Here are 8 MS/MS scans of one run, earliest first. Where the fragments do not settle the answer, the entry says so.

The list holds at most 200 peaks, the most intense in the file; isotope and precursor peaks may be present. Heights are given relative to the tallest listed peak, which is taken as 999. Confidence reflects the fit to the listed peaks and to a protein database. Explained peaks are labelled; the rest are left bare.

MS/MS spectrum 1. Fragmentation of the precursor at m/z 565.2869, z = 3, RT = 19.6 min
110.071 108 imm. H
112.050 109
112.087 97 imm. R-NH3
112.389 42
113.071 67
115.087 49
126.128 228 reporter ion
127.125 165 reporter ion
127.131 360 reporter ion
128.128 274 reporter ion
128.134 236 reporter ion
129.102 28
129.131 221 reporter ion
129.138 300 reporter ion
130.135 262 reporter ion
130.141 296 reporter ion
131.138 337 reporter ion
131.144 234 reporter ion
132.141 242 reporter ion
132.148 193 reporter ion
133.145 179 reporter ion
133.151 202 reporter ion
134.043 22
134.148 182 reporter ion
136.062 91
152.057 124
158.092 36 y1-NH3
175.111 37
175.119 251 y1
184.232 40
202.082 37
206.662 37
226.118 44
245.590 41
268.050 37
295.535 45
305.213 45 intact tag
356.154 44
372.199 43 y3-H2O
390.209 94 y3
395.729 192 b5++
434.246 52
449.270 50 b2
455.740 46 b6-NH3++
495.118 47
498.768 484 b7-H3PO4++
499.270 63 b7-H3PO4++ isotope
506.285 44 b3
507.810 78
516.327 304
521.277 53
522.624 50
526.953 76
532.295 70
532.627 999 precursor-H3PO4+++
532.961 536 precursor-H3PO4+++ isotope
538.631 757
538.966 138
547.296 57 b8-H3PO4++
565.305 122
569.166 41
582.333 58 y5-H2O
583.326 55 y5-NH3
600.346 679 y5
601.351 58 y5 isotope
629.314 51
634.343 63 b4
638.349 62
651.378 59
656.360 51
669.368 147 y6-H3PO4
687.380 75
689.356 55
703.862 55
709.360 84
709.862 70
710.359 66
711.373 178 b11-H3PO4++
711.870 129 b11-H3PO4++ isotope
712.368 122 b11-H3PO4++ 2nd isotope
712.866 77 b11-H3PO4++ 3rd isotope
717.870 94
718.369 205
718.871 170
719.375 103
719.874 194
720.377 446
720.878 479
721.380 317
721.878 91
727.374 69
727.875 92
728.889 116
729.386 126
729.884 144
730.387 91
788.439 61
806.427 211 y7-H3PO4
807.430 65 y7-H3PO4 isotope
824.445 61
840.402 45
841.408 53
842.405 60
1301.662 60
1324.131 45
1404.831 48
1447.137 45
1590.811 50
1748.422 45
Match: [TMTpro]-SGGQRHS[Phospho]PLSQR
P(correct): 0.99
Order taken from the database: S1-G2, H6-S7, P8-L9, S10-Q11

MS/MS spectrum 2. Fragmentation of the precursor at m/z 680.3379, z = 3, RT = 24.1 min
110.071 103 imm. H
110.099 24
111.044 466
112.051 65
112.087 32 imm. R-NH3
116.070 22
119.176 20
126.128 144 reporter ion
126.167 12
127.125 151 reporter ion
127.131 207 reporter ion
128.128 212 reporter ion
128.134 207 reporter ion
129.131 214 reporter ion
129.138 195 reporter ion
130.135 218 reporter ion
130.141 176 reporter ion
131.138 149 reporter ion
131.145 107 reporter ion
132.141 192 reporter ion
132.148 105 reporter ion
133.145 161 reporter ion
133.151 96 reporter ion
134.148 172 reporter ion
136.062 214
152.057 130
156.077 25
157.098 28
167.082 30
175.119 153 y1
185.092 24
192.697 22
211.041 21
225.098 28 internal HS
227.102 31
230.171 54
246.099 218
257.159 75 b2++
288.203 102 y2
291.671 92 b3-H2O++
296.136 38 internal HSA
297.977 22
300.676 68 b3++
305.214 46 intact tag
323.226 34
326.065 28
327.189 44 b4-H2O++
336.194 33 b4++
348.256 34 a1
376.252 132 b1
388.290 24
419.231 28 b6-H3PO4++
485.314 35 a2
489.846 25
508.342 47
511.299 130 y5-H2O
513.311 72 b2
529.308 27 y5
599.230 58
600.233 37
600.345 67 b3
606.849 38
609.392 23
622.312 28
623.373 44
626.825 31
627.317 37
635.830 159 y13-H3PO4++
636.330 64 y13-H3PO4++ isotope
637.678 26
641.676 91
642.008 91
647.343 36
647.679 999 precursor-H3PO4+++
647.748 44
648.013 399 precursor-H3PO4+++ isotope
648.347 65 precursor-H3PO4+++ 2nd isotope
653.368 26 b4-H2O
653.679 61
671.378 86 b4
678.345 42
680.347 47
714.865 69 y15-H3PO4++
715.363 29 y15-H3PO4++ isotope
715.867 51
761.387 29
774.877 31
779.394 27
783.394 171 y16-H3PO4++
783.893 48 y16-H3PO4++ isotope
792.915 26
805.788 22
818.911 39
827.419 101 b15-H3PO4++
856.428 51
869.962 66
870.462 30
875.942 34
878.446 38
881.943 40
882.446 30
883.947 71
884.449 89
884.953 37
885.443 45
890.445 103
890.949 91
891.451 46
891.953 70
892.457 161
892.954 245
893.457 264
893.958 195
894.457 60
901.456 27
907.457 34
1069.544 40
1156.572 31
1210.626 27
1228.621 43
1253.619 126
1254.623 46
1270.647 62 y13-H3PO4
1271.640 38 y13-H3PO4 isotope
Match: [TMTpro]-AHSAPS[Phospho]SGTSSRPGSIR
P(correct): 0.40
Not ruled out: [TMTpro]-AHSAPSSGTSSRPGS[Phospho]IR 0.25; [TMTpro]-AHSAPSSGTSS[Phospho]RPGSIR 0.10; [TMTpro]-AHSAPSSGTS[Phospho]SRPGSIR 0.10
Localization is not certain.

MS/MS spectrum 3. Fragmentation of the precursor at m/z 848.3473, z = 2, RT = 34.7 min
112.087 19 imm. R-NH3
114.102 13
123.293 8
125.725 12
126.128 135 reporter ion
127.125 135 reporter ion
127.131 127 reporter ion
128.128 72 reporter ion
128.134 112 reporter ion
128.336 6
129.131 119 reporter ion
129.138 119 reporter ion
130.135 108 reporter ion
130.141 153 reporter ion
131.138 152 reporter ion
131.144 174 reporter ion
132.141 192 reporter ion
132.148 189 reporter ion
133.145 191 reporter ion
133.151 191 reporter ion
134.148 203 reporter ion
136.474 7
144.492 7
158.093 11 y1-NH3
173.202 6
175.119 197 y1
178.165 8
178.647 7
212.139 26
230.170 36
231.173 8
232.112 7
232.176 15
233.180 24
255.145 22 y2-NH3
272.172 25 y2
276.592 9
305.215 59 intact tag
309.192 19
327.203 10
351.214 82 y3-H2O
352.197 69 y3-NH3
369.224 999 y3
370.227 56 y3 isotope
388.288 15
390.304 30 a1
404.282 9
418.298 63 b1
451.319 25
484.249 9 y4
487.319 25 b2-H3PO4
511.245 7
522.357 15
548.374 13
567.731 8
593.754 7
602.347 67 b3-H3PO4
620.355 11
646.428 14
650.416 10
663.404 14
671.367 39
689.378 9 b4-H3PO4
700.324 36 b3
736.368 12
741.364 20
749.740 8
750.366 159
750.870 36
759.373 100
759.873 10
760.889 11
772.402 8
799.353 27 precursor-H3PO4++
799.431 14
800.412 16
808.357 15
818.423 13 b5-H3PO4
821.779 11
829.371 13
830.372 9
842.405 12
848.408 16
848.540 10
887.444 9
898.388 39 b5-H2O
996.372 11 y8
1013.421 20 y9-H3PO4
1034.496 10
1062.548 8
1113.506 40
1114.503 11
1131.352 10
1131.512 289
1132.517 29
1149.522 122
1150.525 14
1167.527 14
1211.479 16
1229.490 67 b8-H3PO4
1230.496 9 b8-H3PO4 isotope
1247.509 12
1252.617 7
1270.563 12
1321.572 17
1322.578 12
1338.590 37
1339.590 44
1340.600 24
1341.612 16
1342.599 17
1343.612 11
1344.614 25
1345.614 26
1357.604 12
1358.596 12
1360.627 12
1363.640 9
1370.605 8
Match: [TMTpro]-IS[Phospho]DSES[Phospho]EDPPR
P(correct): 0.55
Not ruled out: [TMTpro]-IS[Phospho]DS[Phospho]ESEDPPR 0.45
Localization is not certain.

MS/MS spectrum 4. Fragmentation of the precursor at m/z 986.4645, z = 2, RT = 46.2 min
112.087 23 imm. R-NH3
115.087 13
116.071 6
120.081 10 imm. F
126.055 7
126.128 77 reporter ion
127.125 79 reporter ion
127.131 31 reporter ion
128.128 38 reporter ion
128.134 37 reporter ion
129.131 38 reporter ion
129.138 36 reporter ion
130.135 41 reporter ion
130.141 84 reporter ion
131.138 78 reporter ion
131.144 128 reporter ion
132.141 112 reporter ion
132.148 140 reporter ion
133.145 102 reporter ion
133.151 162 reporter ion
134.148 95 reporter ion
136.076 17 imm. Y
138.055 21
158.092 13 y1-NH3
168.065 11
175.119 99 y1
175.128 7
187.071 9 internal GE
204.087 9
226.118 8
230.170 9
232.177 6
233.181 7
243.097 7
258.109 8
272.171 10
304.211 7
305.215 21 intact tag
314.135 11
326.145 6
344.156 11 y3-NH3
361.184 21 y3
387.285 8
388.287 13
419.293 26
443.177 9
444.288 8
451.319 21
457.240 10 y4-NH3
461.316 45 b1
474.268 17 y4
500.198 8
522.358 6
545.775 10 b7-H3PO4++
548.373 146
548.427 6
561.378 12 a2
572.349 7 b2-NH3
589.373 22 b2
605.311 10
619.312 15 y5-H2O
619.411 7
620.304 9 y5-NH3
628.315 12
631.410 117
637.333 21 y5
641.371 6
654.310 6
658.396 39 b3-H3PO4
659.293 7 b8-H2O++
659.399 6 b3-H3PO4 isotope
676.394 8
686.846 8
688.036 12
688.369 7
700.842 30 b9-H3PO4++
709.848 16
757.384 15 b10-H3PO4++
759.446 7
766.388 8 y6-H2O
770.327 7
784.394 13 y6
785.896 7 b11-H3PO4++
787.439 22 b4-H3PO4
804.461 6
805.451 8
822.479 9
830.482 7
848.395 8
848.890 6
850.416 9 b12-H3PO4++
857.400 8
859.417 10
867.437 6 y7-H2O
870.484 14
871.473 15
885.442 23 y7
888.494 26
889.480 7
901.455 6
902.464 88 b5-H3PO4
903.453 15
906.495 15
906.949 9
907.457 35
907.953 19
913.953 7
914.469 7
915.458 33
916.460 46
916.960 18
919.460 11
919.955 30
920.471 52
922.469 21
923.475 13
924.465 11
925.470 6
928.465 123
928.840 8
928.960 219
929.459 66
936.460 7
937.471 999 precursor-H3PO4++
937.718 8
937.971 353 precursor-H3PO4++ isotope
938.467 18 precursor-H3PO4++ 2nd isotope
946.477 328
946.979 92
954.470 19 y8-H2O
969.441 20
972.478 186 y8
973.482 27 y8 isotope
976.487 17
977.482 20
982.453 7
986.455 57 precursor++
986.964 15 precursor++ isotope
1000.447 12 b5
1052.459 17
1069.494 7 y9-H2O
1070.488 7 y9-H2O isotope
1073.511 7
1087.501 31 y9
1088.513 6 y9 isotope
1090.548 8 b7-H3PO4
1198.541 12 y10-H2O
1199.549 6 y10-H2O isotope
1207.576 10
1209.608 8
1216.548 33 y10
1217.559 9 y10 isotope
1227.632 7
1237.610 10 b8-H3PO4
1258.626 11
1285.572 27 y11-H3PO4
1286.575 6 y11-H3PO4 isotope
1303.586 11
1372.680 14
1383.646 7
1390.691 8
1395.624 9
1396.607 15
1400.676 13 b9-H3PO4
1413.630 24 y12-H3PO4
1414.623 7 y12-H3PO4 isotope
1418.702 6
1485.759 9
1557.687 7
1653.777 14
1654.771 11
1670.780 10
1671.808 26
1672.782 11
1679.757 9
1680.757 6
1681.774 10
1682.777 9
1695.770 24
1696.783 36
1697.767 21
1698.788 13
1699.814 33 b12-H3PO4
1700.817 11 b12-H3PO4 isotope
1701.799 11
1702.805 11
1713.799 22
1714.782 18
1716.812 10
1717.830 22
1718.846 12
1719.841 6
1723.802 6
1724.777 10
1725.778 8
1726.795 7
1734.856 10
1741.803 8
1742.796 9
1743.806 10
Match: [TMTpro]-RQS[Phospho]EDSTFYLGER
P(correct): 0.99
Order taken from the database: G11-E12

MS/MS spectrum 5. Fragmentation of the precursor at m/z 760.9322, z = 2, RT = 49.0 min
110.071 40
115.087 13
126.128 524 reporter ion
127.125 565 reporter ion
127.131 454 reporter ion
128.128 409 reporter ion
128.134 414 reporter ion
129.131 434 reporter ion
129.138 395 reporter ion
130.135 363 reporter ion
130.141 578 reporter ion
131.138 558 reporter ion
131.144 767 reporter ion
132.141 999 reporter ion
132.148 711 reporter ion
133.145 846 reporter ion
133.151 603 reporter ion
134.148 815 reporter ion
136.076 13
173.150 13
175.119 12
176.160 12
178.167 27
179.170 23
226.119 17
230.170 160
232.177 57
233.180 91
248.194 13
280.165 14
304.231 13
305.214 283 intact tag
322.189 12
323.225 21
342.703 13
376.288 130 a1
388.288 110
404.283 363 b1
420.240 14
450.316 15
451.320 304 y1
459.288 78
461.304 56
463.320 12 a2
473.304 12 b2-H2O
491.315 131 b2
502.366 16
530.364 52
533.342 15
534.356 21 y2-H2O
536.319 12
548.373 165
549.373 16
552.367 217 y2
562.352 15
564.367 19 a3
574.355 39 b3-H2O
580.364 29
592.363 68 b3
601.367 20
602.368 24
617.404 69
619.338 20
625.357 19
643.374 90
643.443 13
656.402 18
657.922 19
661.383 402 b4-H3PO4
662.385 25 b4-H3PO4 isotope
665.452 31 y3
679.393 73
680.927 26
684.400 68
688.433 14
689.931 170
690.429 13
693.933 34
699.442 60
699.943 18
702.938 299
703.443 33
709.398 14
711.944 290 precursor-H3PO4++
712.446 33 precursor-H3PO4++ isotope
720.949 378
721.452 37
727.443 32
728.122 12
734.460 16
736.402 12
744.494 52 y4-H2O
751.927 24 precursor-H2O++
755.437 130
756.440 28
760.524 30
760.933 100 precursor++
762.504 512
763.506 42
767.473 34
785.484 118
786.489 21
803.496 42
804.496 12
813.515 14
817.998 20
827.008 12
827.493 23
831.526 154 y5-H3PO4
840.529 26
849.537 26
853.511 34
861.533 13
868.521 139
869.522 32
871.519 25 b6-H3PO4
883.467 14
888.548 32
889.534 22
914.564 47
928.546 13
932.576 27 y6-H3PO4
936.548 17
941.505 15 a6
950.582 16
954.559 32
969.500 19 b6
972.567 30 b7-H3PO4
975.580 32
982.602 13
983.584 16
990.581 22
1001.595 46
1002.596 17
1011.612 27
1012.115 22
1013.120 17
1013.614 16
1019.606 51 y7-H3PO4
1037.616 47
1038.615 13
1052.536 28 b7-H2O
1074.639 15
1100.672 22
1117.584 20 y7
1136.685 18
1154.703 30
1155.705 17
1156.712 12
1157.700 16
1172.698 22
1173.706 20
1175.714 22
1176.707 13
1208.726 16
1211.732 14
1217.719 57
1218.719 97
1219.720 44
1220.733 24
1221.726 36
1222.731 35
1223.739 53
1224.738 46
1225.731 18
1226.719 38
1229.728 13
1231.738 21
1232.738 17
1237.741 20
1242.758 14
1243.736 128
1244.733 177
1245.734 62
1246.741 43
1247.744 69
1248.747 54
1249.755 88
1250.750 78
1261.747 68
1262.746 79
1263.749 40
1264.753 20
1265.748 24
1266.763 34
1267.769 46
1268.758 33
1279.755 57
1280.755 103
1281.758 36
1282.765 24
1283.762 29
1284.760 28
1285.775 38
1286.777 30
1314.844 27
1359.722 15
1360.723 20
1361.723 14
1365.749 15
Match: [TMTpro]-VSTS[Phospho]PLTK[TMTpro]
P(correct): 0.95
Order taken from the database: S4-P5

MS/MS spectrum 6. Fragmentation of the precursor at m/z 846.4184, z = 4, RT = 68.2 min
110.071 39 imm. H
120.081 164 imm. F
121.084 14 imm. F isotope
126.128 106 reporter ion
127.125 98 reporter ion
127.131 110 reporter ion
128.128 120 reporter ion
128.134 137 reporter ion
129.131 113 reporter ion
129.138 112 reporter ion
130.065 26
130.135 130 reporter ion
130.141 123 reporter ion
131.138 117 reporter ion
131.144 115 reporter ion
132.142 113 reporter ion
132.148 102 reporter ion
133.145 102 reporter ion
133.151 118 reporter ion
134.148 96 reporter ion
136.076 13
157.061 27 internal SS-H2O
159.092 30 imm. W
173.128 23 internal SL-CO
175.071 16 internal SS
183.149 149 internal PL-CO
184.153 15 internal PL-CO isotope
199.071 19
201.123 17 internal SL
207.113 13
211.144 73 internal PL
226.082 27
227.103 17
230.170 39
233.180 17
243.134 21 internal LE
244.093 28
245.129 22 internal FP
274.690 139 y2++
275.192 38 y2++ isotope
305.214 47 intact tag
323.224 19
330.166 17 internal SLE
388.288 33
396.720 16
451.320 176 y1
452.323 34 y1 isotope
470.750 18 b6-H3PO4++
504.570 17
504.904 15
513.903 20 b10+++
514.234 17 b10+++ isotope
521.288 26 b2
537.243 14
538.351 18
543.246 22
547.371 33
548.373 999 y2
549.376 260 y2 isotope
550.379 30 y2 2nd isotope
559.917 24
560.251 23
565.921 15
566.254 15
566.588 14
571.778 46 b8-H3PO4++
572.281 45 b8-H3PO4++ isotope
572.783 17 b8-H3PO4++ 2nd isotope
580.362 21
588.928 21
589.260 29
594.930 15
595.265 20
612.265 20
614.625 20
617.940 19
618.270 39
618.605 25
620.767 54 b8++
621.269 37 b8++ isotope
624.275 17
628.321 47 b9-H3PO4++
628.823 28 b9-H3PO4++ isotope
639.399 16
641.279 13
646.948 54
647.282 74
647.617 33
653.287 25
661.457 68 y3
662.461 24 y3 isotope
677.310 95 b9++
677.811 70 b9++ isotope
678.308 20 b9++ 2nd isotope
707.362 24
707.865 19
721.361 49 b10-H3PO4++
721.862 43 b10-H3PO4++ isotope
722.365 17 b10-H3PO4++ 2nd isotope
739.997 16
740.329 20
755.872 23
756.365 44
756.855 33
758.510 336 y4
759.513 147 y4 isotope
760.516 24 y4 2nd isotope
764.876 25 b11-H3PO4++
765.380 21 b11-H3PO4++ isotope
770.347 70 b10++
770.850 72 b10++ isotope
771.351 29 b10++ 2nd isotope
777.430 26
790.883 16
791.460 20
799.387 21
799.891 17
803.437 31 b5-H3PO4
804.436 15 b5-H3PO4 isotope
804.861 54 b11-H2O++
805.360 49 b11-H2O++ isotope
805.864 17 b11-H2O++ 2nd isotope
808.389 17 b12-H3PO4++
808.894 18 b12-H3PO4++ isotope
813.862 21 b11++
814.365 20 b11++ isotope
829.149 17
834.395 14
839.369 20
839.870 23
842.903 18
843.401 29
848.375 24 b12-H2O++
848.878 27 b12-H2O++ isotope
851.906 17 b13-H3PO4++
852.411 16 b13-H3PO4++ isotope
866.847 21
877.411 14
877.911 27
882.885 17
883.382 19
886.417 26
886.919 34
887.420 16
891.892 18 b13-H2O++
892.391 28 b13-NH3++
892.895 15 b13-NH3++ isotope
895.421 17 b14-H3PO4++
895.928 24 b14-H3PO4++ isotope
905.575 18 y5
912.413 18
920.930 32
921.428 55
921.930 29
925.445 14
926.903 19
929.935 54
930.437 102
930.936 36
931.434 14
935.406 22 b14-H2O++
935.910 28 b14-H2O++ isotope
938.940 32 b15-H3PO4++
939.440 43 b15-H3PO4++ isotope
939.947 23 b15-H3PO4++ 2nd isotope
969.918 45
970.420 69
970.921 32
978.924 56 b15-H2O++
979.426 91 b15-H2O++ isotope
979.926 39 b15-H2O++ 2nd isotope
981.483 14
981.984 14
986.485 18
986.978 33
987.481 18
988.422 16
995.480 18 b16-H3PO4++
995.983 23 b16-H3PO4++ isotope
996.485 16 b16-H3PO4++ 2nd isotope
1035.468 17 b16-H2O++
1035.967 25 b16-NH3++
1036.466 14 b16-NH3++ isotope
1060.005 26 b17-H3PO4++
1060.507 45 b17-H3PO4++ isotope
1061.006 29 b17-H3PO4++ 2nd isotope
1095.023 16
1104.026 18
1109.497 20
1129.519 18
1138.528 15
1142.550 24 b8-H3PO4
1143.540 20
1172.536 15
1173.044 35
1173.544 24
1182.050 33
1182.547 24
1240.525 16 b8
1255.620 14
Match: [TMTpro]-TDRGS[Phospho]HSDLWSSSSSLESSSFPLPK[TMTpro]
P(correct): 0.80
Not ruled out: [TMTpro]-TDRGSHS[Phospho]DLWSSSSSLESSSFPLPK[TMTpro] 0.15
Localization is not certain.

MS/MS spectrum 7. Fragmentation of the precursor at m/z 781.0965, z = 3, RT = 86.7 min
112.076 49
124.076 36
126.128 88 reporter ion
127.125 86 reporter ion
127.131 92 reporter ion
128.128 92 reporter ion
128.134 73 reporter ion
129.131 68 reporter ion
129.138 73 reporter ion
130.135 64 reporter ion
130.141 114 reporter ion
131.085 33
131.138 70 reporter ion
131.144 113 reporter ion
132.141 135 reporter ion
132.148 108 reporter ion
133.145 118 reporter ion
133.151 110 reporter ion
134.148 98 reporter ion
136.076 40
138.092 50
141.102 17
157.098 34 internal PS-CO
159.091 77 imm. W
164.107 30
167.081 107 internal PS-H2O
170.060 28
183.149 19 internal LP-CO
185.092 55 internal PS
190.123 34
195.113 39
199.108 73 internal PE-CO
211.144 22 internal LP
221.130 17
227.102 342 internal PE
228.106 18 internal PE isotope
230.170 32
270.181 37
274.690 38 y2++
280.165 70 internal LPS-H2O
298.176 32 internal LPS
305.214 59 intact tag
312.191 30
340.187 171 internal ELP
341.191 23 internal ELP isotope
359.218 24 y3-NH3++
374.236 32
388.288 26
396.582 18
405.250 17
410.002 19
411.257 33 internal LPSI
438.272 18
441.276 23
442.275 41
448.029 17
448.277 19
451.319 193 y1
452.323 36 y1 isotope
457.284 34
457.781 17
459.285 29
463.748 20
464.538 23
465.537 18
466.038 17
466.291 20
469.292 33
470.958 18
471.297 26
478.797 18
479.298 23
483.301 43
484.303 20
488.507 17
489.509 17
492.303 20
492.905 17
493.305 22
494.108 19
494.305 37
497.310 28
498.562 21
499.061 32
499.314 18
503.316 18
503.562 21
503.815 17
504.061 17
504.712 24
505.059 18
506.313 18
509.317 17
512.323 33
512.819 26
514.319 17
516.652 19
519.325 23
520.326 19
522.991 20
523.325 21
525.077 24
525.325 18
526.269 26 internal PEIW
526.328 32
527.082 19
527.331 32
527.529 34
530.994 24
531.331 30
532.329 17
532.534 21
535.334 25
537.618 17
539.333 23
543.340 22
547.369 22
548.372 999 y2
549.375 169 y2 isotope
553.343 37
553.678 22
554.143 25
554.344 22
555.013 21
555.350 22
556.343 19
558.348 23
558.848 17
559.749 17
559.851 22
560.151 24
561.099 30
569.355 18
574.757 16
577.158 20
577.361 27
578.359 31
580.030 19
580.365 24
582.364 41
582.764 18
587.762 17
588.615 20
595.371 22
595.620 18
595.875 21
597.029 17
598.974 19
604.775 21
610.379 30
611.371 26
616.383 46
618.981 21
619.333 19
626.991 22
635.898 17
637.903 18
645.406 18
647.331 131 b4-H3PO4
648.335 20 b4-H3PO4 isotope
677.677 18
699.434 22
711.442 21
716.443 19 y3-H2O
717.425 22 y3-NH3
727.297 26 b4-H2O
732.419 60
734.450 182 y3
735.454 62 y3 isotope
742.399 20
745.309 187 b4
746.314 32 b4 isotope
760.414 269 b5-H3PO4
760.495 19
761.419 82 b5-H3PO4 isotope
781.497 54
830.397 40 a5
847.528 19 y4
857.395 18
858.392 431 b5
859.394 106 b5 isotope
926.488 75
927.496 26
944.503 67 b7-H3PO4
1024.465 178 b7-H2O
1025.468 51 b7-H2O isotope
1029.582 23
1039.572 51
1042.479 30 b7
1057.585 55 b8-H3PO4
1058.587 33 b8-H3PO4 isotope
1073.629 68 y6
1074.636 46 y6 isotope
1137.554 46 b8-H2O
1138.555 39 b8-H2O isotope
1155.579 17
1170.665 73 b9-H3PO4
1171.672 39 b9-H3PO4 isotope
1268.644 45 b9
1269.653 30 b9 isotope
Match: [TMTpro]-S[Phospho]GSELPSILPEIWPK[TMTpro]
P(correct): 0.50
Not ruled out: [TMTpro]-SGS[Phospho]ELPSILPEIWPK[TMTpro] 0.45
Localization is not certain.

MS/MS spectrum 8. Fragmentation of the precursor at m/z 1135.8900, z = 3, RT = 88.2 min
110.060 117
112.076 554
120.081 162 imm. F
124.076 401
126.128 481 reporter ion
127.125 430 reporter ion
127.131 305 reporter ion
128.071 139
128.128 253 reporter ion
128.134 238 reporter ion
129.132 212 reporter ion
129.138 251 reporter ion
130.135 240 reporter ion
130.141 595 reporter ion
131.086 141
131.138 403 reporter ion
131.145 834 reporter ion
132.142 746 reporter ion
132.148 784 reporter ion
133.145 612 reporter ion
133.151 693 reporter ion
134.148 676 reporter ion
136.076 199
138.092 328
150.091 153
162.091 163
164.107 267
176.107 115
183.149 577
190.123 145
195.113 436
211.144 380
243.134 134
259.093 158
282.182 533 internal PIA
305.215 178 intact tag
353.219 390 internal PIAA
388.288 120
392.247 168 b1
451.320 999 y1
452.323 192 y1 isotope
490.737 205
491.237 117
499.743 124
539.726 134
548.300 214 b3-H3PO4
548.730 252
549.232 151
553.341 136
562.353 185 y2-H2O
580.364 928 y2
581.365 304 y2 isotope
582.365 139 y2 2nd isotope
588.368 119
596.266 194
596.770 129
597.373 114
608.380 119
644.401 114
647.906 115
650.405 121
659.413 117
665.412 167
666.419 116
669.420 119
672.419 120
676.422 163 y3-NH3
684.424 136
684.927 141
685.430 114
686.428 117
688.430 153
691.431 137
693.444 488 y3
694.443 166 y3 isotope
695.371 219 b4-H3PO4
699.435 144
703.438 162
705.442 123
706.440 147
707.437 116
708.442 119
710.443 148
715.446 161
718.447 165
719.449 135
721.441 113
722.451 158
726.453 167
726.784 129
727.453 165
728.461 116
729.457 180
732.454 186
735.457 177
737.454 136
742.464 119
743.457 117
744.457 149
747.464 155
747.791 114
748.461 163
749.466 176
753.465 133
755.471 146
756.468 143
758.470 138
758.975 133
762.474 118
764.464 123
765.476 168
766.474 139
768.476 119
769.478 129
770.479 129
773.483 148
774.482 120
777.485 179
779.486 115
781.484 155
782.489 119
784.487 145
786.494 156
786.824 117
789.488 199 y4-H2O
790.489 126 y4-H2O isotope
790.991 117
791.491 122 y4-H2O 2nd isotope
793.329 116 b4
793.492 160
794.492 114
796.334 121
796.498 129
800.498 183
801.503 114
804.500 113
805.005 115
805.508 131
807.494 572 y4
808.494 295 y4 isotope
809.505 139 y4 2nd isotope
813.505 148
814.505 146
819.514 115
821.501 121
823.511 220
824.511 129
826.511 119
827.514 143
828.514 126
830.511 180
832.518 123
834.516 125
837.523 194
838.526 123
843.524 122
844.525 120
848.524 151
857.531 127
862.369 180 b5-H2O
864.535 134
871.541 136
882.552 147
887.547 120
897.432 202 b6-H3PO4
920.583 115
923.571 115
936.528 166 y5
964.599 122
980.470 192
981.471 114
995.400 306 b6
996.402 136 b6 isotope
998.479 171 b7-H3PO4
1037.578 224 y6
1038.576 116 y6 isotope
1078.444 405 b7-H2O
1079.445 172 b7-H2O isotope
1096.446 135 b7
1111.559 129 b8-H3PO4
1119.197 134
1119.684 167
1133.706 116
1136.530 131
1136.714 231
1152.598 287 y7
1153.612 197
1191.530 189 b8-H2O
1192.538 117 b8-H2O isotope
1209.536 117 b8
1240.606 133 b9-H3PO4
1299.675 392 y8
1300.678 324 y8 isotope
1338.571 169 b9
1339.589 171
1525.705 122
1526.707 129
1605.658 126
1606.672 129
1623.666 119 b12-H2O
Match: [TMTpro]-SSS[Phospho]FSDTLEESSPIAAIFDTENLEK[TMTpro]
P(correct): 0.55
Not ruled out: [TMTpro]-SS[Phospho]SFSDTLEESSPIAAIFDTENLEK[TMTpro] 0.40; [TMTpro]-SSSFS[Phospho]DTLEESSPIAAIFDTENLEK[TMTpro] 0.05
Localization is not certain.

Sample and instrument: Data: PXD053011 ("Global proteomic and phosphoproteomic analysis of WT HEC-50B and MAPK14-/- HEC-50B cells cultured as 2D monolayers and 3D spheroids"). Sample from Homo sapiens. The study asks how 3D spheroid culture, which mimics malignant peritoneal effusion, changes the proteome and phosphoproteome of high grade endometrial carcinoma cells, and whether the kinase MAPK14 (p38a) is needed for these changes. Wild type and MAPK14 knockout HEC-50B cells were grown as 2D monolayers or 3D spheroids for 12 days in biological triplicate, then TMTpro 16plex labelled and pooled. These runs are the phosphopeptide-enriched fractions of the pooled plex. Conditions of this sample: strain: HEC-50B; material: cells; time: 12 days culture; extract: phosphopeptides (Fe-NTA enrichment); mixed conditions: wild type and MAPK14 knockout, 2D monolayer and 3D spheroid; fraction: 1. The sample was digested using trypsin. The peptide ions were fragmented by HCD; the mass spectrometer was Orbitrap Exploris 480.